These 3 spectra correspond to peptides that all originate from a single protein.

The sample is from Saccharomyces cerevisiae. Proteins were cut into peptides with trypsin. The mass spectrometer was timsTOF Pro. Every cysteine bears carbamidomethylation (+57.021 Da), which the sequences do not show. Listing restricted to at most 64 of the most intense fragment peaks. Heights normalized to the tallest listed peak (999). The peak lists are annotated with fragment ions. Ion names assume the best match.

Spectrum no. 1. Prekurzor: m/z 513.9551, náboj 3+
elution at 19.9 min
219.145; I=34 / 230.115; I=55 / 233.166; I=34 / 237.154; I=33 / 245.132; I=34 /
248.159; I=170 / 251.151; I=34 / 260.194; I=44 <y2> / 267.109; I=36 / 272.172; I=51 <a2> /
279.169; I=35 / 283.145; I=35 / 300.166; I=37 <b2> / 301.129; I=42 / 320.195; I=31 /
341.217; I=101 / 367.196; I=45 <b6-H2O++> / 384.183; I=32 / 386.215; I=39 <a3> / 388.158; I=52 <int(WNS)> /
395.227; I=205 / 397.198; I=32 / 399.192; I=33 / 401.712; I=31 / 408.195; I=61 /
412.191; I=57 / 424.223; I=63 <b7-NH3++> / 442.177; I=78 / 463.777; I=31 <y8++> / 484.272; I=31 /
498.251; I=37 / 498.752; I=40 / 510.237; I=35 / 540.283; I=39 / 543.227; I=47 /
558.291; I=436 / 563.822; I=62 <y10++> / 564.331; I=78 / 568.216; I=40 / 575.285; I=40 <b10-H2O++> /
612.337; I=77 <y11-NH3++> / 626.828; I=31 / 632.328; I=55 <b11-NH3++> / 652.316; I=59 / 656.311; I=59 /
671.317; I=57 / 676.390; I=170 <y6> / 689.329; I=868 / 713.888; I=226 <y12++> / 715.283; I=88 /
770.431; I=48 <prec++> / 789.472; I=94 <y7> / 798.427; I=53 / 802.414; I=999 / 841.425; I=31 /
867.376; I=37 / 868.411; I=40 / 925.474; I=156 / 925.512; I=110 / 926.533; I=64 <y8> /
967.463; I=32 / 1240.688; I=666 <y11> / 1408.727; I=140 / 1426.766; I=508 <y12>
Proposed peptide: LWNSLHLSESILK 99%

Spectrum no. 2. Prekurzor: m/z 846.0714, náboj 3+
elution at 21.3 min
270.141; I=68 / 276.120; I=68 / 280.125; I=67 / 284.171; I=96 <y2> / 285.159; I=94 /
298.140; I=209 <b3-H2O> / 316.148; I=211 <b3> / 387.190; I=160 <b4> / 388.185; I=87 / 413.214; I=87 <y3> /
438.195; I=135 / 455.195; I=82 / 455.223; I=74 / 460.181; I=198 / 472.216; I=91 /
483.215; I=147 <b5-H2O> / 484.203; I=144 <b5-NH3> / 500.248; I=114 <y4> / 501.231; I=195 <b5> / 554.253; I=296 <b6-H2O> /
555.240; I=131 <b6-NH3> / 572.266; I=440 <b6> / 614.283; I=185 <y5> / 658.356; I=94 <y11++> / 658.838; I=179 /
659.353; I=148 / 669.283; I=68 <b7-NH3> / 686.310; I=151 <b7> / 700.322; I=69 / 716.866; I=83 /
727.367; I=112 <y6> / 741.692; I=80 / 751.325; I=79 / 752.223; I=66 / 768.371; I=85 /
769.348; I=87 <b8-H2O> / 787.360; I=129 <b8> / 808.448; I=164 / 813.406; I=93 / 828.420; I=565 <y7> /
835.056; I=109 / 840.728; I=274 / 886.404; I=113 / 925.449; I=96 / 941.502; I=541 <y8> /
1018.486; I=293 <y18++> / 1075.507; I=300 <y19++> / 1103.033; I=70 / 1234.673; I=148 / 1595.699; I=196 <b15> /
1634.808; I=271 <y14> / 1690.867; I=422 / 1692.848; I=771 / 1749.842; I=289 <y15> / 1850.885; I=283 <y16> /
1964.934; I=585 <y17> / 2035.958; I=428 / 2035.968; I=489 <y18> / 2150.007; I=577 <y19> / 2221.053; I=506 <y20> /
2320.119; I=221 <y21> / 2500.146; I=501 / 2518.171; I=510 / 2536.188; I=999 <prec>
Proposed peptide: ESVANANTDGFDFNLLTINSEHK 99%

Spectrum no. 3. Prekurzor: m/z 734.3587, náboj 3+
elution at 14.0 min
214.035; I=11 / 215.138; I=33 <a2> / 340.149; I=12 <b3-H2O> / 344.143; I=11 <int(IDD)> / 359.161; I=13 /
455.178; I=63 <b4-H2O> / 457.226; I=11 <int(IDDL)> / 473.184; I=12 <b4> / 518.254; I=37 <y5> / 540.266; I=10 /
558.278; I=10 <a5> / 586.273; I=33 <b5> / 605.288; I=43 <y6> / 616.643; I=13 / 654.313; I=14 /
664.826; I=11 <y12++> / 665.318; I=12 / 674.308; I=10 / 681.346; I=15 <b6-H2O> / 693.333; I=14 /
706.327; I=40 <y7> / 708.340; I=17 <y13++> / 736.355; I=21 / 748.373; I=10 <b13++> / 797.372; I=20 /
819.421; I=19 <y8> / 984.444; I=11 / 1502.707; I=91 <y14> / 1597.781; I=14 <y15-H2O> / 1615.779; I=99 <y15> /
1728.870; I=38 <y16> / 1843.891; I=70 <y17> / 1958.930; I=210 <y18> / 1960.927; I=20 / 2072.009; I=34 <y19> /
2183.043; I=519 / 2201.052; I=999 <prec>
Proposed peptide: EIDDLLSSHKDEITSGNEAK 99%

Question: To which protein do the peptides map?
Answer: Signal recognition particle receptor subunit alpha homolog (SRP101, P32916).

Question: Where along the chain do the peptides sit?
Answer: ESVANANTDGFDFNLLTINSEHK (46-68), LWNSLHLSESILK (112-124), EIDDLLSSHKDEITSGNEAK (265-284).

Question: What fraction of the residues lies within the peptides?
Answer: Sequence coverage is 9% (56 of 621 residues).